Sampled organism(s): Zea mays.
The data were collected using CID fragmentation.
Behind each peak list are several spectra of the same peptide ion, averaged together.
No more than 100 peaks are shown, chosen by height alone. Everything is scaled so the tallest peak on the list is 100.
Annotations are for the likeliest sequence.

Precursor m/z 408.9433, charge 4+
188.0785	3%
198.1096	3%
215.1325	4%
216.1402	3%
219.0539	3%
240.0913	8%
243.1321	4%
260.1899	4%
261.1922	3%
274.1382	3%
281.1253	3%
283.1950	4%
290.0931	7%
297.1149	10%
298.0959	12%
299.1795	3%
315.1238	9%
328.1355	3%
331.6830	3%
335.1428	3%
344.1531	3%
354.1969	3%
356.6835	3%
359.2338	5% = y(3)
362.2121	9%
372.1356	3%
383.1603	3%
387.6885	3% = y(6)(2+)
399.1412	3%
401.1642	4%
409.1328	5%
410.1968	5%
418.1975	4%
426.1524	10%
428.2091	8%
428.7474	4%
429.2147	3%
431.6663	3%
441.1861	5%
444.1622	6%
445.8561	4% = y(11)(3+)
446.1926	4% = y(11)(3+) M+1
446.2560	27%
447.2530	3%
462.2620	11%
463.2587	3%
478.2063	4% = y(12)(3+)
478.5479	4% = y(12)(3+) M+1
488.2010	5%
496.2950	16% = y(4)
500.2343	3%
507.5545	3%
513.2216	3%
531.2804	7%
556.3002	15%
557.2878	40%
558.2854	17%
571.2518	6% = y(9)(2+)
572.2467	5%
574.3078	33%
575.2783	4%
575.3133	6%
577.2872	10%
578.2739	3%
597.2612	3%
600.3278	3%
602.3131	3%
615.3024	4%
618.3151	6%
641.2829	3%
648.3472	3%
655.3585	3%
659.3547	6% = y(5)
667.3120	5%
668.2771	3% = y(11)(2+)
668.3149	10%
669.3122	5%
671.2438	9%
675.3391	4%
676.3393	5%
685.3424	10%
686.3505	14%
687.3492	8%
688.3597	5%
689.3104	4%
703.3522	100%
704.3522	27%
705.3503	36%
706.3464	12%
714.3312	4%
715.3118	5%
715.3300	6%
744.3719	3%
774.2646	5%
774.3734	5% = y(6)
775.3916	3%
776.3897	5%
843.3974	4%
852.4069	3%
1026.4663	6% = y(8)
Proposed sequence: ISPGHDHN(+0.98)DYHIAR
Match confidence: very likely, 90%
Share of listed intensity explained: 9%